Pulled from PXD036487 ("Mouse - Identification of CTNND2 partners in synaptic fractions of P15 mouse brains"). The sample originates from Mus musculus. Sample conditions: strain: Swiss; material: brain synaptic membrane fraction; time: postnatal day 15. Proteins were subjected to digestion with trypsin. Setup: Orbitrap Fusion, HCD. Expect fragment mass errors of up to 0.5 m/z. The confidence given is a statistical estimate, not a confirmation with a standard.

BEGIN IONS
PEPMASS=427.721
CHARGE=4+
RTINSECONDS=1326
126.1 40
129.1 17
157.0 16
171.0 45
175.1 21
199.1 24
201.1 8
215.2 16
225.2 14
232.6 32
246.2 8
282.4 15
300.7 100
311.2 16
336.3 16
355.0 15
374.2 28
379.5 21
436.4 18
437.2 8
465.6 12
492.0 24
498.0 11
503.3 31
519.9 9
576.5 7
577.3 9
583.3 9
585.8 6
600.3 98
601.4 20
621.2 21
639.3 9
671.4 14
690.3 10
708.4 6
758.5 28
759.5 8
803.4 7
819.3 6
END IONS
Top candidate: ESPSHGLELSAPEKAR (99%)
Modified residues: none
Formula: C72H118N22O26
Theoretical neutral mass: 1706.8588 Da
Bonds covered: 11 of 15
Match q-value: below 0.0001
Peak assignments:
175.1	y1
199.1	b2-H2O
246.2	y2
300.7	y5^2
336.3	y6^2
374.2	y3
436.4	y8^2
465.6	y13^3
498.0	y14^3
503.3	y4
585.8	y11^2
600.3	y5
601.4	y5+i
671.4	y6
690.3	b7-H2O
708.4	b7
758.5	y7 or b15-H2O^2
819.3	b8-H2O